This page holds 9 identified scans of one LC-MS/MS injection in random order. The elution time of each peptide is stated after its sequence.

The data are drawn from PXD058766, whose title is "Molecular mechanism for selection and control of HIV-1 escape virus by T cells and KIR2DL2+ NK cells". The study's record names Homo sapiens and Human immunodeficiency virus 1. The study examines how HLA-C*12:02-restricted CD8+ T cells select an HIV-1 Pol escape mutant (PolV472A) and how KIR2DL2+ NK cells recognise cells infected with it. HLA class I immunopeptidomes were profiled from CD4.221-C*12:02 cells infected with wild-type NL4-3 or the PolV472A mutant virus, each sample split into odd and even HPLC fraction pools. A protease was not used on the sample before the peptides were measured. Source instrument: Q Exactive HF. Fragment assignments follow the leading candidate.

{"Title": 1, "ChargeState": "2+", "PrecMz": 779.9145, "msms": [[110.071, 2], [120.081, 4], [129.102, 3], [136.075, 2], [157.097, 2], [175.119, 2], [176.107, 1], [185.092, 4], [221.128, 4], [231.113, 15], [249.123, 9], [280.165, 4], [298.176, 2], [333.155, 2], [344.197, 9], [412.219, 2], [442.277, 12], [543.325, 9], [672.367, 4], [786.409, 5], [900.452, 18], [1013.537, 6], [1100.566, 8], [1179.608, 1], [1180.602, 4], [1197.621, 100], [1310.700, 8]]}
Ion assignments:
120.081	immonium F
157.097	int. PS-CO
175.119	y1+
185.092	int. PS
221.128	a2+
231.113	b2-H2O+
249.123	b2+
280.165	int. IPS-H2O
298.176	int. IPS
344.197	b3-H2O+
412.219	int. PSIN
442.277	y4+
543.325	y5+
672.367	y6+
786.409	y7+
900.452	y8+
1013.537	y9+
1100.566	y10+
1179.608	y11-H2O+
1180.602	y11-NH3+
1197.621	y11+
1310.700	y12+
Plausible peptides:
#1 FTIPSINNETPGIR: very strong
Eluted at 62.3 min

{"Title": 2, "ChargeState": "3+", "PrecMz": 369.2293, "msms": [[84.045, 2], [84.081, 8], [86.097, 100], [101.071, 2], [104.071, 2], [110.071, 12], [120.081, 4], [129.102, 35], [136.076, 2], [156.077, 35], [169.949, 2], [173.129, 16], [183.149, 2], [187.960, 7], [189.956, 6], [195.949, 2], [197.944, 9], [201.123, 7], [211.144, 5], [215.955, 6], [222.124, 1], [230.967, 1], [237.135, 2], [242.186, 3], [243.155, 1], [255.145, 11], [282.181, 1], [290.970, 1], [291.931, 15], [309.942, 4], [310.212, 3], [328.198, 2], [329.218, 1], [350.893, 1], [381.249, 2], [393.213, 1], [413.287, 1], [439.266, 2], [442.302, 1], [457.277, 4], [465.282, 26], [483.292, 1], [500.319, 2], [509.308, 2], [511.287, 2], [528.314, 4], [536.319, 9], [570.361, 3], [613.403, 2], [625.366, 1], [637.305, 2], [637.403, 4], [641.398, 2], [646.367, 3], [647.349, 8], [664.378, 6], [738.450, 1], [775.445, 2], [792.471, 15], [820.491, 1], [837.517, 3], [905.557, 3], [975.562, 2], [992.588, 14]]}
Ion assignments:
84.045	immonium Q-NH3
84.081	immonium K-NH3
86.097	immonium L/I
101.071	immonium Q
110.071	immonium H
156.077	y1+
173.129	a2+
183.149	int. PL-CO
201.123	b2+
211.144	int. PL
237.135	y2-H2O+
242.186	int. LK
255.145	y2+
282.181	int. APL
310.212	int. PLV
328.198	int. KQA
329.218	int. SLK
381.249	int. APLV
442.302	b4+
457.277	int. SLKQ
465.282	y4+
536.319	y5+
570.361	b5+
613.403	a6+
641.398	b6+
647.349	y6-NH3+
664.378	y6+
738.450	b7+
775.445	y7-NH3+
792.471	y7+
905.557	y8+
975.562	y9-NH3+
992.588	y9+
Plausible peptides:
#1 ISLKQAPLVH: very strong
Eluted at 41.9 min

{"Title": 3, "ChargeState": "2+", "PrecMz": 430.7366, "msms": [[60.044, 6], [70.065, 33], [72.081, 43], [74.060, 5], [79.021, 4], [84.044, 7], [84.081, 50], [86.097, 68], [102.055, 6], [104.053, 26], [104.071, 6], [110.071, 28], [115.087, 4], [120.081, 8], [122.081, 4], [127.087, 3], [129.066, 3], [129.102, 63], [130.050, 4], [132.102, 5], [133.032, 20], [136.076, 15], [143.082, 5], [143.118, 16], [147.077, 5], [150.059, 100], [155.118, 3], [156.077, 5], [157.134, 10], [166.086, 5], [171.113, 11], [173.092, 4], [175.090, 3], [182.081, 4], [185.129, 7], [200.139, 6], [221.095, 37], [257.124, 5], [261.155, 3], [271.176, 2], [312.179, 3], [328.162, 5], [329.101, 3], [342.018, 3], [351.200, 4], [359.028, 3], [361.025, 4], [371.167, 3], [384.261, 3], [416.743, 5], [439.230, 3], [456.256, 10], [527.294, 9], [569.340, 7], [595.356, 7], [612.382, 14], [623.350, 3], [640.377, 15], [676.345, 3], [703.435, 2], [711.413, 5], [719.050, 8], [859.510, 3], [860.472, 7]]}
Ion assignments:
84.081	immonium K-NH3
86.097	immonium L/I
104.053	immonium M
150.059	y1+
157.134	a2+
185.129	b2+
221.095	y2+
257.124	int. ANA
271.176	int. AKA
312.179	b7-NH3++
328.162	int. ANAA
384.261	b4+
569.340	b6+
612.382	a7+
623.350	b7-NH3+
640.377	b7+
676.345	y7+
711.413	b8+
Plausible peptides:
#1 IAKANAAAM: very strong
Eluted at 29.9 min

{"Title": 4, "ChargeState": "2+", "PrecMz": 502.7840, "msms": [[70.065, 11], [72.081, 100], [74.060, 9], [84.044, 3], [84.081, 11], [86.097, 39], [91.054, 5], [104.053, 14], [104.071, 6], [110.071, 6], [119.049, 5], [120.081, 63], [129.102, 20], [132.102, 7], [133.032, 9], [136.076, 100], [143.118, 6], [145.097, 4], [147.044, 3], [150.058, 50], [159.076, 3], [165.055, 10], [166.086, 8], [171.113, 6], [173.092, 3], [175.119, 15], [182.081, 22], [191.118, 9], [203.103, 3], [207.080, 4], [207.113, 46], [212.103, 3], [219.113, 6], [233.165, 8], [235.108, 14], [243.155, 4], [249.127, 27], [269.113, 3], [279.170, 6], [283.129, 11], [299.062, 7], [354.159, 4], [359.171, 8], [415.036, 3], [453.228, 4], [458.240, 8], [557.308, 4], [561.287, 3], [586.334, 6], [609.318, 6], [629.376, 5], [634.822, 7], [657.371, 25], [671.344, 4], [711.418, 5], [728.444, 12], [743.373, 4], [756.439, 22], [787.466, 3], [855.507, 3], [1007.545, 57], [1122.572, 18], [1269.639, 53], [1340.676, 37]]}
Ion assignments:
70.065	immonium P
72.081	immonium V
84.081	immonium K-NH3
104.053	immonium M
120.081	immonium F
143.118	a2+
150.058	y1+
171.113	b2+
249.127	y2+
359.171	int. PNF
458.240	int. PNFV
557.308	int. PNFVV
629.376	a6+
657.371	b6+
728.444	a7+
756.439	b7+
855.507	b8+
Plausible peptides:
#1 VAKPNFVVM: very strong
Eluted at 52.7 min

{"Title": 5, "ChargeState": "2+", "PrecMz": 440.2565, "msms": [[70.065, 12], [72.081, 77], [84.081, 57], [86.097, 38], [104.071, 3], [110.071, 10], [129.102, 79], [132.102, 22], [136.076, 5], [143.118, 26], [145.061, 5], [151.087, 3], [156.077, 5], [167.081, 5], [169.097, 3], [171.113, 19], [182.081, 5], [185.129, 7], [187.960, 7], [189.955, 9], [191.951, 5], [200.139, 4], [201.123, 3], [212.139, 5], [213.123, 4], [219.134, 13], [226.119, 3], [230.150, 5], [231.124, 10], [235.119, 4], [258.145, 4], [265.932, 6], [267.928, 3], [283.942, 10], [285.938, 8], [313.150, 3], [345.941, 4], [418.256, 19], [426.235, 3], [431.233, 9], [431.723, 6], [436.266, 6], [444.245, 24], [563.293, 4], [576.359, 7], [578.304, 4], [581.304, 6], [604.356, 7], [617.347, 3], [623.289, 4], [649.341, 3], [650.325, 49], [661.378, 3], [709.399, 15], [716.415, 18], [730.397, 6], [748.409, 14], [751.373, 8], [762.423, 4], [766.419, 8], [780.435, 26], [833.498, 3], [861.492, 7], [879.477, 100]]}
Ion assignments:
70.065	immonium P
72.081	immonium V
84.081	immonium K-NH3
86.097	immonium L/I
110.071	immonium H
132.102	y1+
143.118	a2+
145.061	int. GS
169.097	int. PA
171.113	b2+
200.139	int. AK
201.123	y2-H2O+
219.134	y2+
226.119	int. PAG
235.119	int. HP
258.145	y3-H2O+
313.150	int. PAGS
418.256	b4-H2O+
426.235	y5-H2O+
436.266	b4+
444.245	y5+
563.293	y6-H2O+
576.359	a6+
581.304	y6+
604.356	b6+
661.378	b7+
709.399	y7+
730.397	b8-H2O+
748.409	b8+
762.423	y8-H2O+
780.435	y8+
Plausible peptides:
#1 VAKHPAGSL: very strong
Eluted at 25.5 min

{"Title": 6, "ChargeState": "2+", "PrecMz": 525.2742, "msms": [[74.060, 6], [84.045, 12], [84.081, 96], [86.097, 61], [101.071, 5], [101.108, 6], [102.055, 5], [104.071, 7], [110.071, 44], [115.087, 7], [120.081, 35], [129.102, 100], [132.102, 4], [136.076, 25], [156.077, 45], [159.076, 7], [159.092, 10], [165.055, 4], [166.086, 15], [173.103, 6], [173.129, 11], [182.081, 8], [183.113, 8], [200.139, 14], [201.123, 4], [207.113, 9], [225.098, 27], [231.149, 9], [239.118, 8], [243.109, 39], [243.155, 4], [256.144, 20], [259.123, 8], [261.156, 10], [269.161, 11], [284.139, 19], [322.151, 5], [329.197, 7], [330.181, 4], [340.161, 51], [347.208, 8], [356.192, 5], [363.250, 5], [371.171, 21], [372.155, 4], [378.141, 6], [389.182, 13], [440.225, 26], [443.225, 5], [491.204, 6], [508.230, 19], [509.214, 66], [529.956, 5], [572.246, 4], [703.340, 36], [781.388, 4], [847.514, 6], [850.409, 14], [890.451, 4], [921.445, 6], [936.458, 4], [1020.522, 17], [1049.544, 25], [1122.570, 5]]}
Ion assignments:
84.081	immonium K-NH3
86.097	immonium L/I
101.108	a1+
110.071	immonium H
120.081	immonium F
132.102	y1+
136.076	immonium Y
183.113	b2-NH3+
200.139	b2+
269.161	y2+
329.197	b3-H2O+
330.181	b3-NH3+
347.208	b3+
356.192	y3+
443.225	y4+
572.246	int. PYSSH
703.340	y6+
781.388	b7+
850.409	y7+
921.445	y8+
1049.544	prec+
Plausible peptides:
#1 KAFPYSSHL: very strong
Eluted at 39.4 min

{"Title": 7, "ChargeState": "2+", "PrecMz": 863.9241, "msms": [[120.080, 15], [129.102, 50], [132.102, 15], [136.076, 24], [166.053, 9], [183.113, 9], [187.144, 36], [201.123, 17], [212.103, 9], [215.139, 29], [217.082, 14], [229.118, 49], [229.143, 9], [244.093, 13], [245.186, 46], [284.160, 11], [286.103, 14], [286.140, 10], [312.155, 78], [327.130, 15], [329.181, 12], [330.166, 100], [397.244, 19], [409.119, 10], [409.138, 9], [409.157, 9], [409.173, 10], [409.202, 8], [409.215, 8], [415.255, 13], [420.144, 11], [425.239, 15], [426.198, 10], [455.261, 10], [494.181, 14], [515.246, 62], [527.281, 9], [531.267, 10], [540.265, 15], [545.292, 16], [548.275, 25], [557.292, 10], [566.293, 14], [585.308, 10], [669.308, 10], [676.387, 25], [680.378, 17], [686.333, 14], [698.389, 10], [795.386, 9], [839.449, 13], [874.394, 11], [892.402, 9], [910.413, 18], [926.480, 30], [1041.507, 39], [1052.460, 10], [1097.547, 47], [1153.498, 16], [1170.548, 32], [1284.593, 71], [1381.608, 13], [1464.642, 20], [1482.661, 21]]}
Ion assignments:
132.102	y1+
136.076	immonium Y
187.144	int. TL-CO
201.123	a2+
215.139	int. TL
217.082	int. DT
229.118	b2+
244.093	int. NE
245.186	y2+
312.155	b3-H2O+
329.181	int. TLN
330.166	b3+
415.255	y4-H2O+
425.239	b4-H2O+
540.265	b5-NH3+
557.292	b5+
669.308	b6-NH3+
676.387	y6+
686.333	b6+
839.449	y7+
926.480	y8+
1041.507	y9+
1170.548	y10+
1284.593	y11+
1381.608	b12+
1464.642	b13-H2O+
1482.661	b13+
Plausible peptides:
#1 LDTLNEDSYKDSTLI: very strong
Eluted at 62.2 min

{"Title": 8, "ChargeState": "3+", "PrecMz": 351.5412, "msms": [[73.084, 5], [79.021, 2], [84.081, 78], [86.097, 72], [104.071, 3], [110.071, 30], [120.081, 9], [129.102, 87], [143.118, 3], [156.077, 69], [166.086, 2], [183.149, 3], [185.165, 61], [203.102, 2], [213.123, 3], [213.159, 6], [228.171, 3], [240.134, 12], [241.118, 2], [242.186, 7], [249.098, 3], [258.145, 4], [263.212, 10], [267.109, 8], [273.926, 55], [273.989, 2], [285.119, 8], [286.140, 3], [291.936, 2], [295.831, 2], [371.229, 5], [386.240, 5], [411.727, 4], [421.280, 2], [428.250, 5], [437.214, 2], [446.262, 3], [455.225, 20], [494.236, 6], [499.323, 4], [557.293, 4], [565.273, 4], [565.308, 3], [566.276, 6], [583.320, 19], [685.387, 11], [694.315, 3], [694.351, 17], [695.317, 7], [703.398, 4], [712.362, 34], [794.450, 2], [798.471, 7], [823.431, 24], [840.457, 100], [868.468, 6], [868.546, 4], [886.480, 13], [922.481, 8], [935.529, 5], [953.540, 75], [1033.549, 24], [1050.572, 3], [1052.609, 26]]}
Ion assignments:
84.081	immonium K-NH3
86.097	immonium L/I
110.071	immonium H
156.077	y1+
185.165	a2+
213.159	b2+
240.134	int. KE-H2O
242.186	int. IK
258.145	int. KE
267.109	y2-H2O+
285.119	y2+
371.229	int. IKE
386.240	int. KEK
411.727	y7-H2O++
428.250	int. EKGL
437.214	y4-H2O+
455.225	y4+
499.323	int. IKEK
565.308	y5-H2O+
583.320	y5+
694.351	y6-H2O+
712.362	y6+
823.431	y7-NH3+
840.457	y7+
935.529	y8-H2O+
953.540	y8+
1052.609	prec+
Plausible peptides:
#1 VIKEKGLEH: very strong
Eluted at 25.3 min

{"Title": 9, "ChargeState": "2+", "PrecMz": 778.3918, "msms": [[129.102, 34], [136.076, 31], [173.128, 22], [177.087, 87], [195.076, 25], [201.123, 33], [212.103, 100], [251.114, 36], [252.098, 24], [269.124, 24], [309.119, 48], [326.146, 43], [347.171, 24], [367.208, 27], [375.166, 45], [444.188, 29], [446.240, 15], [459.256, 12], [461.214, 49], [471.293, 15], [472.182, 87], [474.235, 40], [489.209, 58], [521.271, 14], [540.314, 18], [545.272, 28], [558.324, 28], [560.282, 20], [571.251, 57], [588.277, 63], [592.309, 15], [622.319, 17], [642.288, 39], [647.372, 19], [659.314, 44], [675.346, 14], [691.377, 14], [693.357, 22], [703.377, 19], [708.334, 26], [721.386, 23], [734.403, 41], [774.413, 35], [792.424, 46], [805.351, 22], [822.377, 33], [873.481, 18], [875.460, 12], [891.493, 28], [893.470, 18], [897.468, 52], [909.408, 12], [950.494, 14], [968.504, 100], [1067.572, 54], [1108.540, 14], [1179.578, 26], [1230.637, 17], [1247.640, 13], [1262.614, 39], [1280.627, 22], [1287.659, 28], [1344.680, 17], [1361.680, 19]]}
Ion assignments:
136.076	immonium Y
173.128	int. TV-CO
177.087	y2+
195.076	b2-NH3+
201.123	int. TV
212.103	b2+
251.114	b3-H2O+
252.098	b3-NH3+
269.124	b3+
309.119	b4-NH3+
326.146	b4+
375.166	int. PGGY
461.214	a5+
472.182	b5-NH3+
474.235	int. PGGYV
489.209	b5+
545.272	int. PGGYVA
560.282	a6+
571.251	b6-NH3+
588.277	b6+
642.288	b7-NH3+
647.372	y7+
659.314	b7+
734.403	y8+
805.351	b8-NH3+
822.377	b8+
897.468	y9+
909.408	b9+
950.494	y10-H2O+
968.504	y10+
1067.572	y11+
1108.540	b11+
1179.578	b12+
1230.637	y12+
1262.614	b13-H2O+
1280.627	b13+
1287.659	y13+
1344.680	y14+
1361.680	b14-H2O+
Plausible peptides:
#1 NPGGYVAYSKAATVTG: very strong
Eluted at 45.3 min